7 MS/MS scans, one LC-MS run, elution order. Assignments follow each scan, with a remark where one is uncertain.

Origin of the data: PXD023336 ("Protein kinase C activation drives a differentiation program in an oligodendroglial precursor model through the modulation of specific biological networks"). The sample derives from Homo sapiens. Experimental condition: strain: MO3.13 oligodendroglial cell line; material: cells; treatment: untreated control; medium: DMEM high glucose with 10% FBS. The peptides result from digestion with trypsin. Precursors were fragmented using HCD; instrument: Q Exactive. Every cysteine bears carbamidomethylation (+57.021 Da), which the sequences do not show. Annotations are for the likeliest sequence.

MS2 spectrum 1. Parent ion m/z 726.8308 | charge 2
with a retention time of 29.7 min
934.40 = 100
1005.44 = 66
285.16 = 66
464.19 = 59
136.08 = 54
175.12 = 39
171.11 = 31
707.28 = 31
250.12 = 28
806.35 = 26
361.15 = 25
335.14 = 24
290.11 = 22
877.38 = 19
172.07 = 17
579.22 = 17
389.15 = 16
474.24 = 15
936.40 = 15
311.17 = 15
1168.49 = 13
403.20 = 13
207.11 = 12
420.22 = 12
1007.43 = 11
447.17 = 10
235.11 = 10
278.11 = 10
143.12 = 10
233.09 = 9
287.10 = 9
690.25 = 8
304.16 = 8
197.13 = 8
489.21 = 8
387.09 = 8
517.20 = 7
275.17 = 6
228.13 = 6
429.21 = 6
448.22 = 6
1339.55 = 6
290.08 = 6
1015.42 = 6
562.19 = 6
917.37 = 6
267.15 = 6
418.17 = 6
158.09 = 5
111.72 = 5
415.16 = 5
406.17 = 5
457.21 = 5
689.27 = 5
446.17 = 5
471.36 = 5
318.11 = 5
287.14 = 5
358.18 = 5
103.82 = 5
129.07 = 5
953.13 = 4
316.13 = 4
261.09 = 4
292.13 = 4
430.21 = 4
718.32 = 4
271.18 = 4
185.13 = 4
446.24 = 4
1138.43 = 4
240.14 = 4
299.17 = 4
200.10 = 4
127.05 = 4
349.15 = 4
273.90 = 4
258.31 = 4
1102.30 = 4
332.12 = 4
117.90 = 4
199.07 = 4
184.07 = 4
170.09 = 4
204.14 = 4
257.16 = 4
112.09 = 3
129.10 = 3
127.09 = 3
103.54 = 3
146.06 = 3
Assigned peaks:
- 175.12: y1
- 304.16: y2
- 464.19: y3
- 579.22: y4
- 707.28: y5
- 806.35: y6
- 877.38: y7
- 934.40: y8
- 1005.44: y9
- 1168.49: y10
- 171.11: b2
- 285.16: b3
- 448.22: b4
- 158.09: y1-NH3
- 287.14: y2-NH3
- 447.17: y3-NH3
- 562.19: y4-NH3
- 689.27: y5-H2O
- 690.25: y5-NH3
- 917.37: y8-NH3
- 267.15: b3-H2O
- 430.21: b4-H2O
- 143.12: a2
- 257.16: a3
- 420.22: a4
- 718.32: p-NH3^2+
- 129.07: AG internal
- 172.07: GN internal
- 200.10: AGA internal
- 207.11: YA-CO internal
- 228.13: VQ internal
- 235.11: YA internal
- 250.12: NY-CO internal
- 278.11: NY internal
- 292.13: YAG internal
- 299.17: AVQ internal
- 335.14: GNY internal
- 349.15: NYA internal
- 406.17: GNYA internal
- 112.09: imm R-NH3
- 136.08: imm Y
Interpretation: LGNYAGAVQDCER (0.99)
Theoretical neutral mass: 1451.6463 Da; Bond coverage: 11 of 12; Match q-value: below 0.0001; Protein's organism: Homo sapiens

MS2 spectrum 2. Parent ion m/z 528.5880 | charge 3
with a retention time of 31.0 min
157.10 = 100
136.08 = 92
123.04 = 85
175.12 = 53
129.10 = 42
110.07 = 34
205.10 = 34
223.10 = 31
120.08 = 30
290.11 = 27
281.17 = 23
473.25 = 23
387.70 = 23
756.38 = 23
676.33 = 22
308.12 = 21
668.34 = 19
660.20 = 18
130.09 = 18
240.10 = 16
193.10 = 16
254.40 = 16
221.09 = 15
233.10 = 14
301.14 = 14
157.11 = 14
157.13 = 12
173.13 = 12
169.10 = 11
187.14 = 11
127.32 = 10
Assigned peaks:
- 175.12: y1
- 676.33: y5
- 473.25: y8^2+
- 233.10: b2
- 290.11: b3
- 157.11: y1-H2O
- 756.38: y6-NH3
- 205.10: a2
- 308.12: GYS internal
- 136.08: imm Y
Interpretation: TMGYSVTAPEDTRR (0.90)
Theoretical neutral mass: 1582.7410 Da; Bond coverage: 5 of 13; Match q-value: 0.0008; Protein's organism: Homo sapiens

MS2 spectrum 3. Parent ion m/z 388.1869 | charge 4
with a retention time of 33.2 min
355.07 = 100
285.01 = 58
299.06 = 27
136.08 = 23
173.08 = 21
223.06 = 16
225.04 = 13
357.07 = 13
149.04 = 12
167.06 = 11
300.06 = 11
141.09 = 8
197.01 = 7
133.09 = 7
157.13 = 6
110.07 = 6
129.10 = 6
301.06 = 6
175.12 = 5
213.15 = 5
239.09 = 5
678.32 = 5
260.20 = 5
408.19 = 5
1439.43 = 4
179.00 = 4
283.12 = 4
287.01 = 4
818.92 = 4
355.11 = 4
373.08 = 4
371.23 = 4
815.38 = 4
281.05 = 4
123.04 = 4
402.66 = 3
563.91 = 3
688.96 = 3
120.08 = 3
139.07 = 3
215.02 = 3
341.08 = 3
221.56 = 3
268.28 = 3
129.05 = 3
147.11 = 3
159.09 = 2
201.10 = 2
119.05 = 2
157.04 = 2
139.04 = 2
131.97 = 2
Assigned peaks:
- 175.12: y1
- 678.32: y5
- 815.38: y6
- 408.19: y6^2+
- 157.13: a2
- 110.07: imm H
- 136.08: imm Y
Interpretation: ALYNCIHEDMKR (0.90)
Theoretical neutral mass: 1548.7177 Da; Bond coverage: 3 of 11; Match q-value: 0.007; Protein's organism: Homo sapiens

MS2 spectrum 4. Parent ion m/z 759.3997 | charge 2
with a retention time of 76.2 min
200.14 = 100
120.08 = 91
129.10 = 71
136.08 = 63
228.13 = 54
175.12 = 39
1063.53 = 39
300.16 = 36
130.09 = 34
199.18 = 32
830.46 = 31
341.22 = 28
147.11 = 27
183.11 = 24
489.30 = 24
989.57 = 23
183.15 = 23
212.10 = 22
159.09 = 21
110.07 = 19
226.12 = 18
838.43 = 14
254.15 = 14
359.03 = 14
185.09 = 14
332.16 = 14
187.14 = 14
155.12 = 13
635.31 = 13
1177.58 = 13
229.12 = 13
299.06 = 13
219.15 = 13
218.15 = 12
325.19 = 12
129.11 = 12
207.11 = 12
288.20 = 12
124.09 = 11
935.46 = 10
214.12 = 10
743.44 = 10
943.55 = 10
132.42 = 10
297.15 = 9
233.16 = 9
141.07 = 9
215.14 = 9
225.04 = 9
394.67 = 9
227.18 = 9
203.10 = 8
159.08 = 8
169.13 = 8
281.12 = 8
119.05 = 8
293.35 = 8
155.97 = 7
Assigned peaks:
- 175.12: y1
- 288.20: y2
- 838.43: y6
- 1063.53: y8
- 1177.58: y9
- 228.13: b2
- 341.22: b3
- 200.14: a2
- 325.19: INP internal
- 136.08: imm Y
Interpretation: NLINPQMYQQLR (0.99)
Theoretical neutral mass: 1516.7820 Da; Bond coverage: 6 of 11; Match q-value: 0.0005; Protein's organism: Homo sapiens

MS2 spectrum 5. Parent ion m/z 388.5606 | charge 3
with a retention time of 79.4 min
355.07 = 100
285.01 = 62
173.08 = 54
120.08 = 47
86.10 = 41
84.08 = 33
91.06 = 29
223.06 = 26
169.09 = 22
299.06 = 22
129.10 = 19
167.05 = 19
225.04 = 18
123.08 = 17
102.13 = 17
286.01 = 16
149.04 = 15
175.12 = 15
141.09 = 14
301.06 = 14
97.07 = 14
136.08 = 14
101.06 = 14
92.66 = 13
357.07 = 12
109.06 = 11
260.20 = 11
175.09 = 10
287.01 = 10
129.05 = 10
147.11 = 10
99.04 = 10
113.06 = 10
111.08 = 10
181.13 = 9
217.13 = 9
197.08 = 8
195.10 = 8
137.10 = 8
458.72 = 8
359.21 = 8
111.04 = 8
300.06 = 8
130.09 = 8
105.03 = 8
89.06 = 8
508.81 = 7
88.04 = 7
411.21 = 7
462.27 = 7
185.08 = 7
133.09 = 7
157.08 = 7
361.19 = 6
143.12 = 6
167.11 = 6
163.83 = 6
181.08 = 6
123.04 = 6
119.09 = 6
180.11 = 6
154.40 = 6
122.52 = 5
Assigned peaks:
- 147.11: y1
- 260.20: y2
- 462.27: y4
- 359.21: b3
- 180.11: b3^2+
- 129.10: y1-H2O
- 130.09: y1-NH3
- 84.08: imm K-NH3
- 86.10: imm L/I
- 120.08: imm F
Interpretation: KVMPFVAMIK (0.90)
Theoretical neutral mass: 1162.6606 Da; Bond coverage: 4 of 9; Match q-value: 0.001; Protein's organism: Homo sapiens

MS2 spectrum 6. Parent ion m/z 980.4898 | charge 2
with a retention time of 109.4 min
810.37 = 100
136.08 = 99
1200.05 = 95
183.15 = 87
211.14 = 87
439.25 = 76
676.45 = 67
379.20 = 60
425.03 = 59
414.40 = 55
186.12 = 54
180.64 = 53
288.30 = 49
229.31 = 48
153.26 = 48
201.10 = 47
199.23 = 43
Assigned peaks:
- 379.20: y3
- 211.14: b2
- 810.37: b7
- 183.15: a2
- 136.08: imm Y
Interpretation: LPMPPNCPPTLYSLMTK (0.60)

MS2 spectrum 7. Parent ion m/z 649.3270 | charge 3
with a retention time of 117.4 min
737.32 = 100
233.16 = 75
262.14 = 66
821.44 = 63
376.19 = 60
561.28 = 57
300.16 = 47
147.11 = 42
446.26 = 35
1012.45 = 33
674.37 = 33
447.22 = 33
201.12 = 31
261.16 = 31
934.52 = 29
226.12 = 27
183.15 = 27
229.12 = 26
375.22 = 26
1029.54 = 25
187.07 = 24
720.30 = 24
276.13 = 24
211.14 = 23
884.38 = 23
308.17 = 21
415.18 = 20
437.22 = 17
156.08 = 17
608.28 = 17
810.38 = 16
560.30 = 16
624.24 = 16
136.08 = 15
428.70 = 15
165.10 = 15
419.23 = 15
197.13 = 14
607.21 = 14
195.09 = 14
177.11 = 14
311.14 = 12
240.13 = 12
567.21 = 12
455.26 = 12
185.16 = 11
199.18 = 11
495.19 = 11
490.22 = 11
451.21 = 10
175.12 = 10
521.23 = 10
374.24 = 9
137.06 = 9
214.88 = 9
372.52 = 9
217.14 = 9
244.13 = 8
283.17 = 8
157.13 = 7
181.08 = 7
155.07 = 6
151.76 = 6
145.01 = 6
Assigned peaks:
- 147.11: y1
- 262.14: y2
- 375.22: y3
- 446.26: y4
- 561.28: y5
- 674.37: y6
- 821.44: y7
- 934.52: y8
- 308.17: b3
- 437.22: b4
- 276.13: b5^2+
- 608.28: b6
- 737.32: b7
- 884.38: b8
- 1012.45: b9
- 244.13: y2-H2O
- 720.30: b7-NH3
- 187.07: GE internal
- 195.09: GH internal
- 201.12: LD-CO internal
- 229.12: LD internal
- 233.16: IF-CO internal
- 261.16: IF internal
- 300.16: LDA internal
- 374.24: IFL internal
- 376.19: FLD internal
- 415.18: DALD internal
- 447.22: FLDA internal
Interpretation: IGHENGEFQIFLDALDK (0.99)
Theoretical neutral mass: 1944.9581 Da; Bond coverage: 14 of 16; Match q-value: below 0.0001; Protein's organism: Homo sapiens